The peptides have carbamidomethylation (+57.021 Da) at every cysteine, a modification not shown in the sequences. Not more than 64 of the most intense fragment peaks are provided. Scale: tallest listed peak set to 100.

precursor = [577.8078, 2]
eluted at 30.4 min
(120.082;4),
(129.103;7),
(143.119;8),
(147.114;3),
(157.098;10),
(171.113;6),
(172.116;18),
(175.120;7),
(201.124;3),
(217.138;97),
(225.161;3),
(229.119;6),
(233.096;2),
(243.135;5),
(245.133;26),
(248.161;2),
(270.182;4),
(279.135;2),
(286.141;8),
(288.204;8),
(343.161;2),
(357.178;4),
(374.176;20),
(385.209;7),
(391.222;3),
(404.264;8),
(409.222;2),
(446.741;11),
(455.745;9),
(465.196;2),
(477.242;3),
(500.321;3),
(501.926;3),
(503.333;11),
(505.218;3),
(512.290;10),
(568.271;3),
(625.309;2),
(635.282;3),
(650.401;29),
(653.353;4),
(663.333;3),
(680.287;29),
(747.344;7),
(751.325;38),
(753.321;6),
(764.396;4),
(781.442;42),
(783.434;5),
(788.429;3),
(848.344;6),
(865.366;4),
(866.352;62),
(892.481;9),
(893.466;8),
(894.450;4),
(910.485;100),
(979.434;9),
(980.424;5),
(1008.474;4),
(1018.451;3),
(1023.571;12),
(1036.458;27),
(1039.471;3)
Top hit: MIEMFVRTK [0.99]
Elemental formula: C51H87N13O13S2; Monoisotopic mass: 1153.5988 Da; Precursor error: +2.0 ppm; Explained intensity: 55%; Observed mass: 1153.601 Da; Order not fixed by the main ion series: none
Marked peaks:
y7 910.485
a2 217.138
y6 781.442
y5 650.401
b2 245.133
b3 374.176
y8 1023.571
y7-H2O 2+ 446.741
y4 503.333
y8 2+ 512.290
y7 2+ 455.745
y7-H2O 892.481
y3 404.264
y7-NH3 893.466
y1-H2O 129.103
int. IE 243.135
immonium F 120.082
y1 147.114
b4 505.218
y6 2+ 391.222
y2 248.161

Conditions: organism=Homo sapiens. For digestion, trypsin was used. Ions fragmented via HCD.